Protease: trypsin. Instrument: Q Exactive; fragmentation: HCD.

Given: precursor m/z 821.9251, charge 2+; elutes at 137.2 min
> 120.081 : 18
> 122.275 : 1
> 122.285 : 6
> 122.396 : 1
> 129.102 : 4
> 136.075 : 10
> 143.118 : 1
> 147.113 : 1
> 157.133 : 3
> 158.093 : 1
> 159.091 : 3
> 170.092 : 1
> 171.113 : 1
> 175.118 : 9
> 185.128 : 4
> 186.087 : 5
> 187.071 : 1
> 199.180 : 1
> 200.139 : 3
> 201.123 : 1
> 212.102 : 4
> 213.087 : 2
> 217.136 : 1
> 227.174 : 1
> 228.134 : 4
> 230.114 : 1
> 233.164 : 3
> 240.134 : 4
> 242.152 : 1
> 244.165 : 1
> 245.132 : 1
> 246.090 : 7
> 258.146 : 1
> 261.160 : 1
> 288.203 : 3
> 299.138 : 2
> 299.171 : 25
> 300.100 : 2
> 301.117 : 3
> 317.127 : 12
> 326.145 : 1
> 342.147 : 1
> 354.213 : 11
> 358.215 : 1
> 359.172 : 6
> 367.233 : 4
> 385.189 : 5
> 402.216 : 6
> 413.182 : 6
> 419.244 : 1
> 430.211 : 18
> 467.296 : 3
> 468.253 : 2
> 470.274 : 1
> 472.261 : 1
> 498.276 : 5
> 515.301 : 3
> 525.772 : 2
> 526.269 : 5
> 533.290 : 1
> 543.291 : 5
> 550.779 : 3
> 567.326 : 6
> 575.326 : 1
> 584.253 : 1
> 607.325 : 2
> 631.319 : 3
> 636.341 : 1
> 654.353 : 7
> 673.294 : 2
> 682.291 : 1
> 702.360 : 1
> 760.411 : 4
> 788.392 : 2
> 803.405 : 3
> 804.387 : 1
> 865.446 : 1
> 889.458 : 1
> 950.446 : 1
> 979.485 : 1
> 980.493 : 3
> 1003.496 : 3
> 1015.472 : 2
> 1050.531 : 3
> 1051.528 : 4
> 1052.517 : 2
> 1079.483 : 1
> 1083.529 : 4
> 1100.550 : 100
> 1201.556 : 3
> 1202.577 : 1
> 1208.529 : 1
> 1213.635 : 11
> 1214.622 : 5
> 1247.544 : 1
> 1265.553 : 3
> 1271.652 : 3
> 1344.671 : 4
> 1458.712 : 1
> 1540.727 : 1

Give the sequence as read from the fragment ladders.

The precursor ion at m/z 821.9251 carries charge 2+, so its neutral mass is 1641.836 Da.

Starting from water plus a proton (19.018), the y series reads from the C-terminus:
y1 175.118: +156.100 = R
y2 288.203: +113.085 = L/I
y3 419.244: +131.041 = M
y4 533.290: +114.046 = N
y6 760.411: +227.121 = a mass that would fit A + R, or L/I + N, or Q + V
y7 889.458: +129.047 = E
y8 1003.496: +114.038 = N
y9 1100.550: +97.054 = P
y10 1213.635: +113.085 = L/I
y11 1344.671: +131.036 = M
y12 1458.712: +114.041 = N
Subtract the last y ion from the whole peptide (MH+): 184.13 = a mass that would fit A + L/I

The b ions, taken from the N-terminus, build up from a proton (1.007):
b2 185.128: +184.121 = a mass that would fit A + L/I
b3 299.171: +114.043 = N
b4 430.211: +131.040 = M
b5 543.291: +113.080 = L/I

Result: {184.121}NMLPNE{227.121}NMLR, incomplete where a mass is shown. Each L may be isoleucine.

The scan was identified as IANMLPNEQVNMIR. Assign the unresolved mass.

184.121: IA, 184.121 by calculation
227.121: QV, 227.127 by calculation
Calculated mass 1641.833 Da; observed 1641.836 Da.

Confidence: 99%
Assigned peaks:
175.118  y1 +R
288.203  y2 +I
419.244  y3 +M
533.290  y4 +N
760.411  y6 +QV
889.458  y7 +E
1003.496  y8 +N
1100.550  y9 +P
550.779  y9²⁺
1213.635  y10 +L
607.325  y10²⁺
1344.671  y11 +M
1458.712  y12 +N
185.128  b2 +IA
299.171  b3 +N
430.211  b4 +M
543.291  b5 +L
158.093  y1-NH3
402.216  y3-NH3
1083.529  y9-NH3
413.182  b4-NH3
526.269  b5-NH3
157.133  a2
515.301  a5
186.087  internal AN
200.139  internal QV-CO
212.102  internal PN
217.136  internal ML-CO
228.134  internal QV
245.132  internal ML
246.090  internal NM
317.127  internal ANM
359.172  internal NML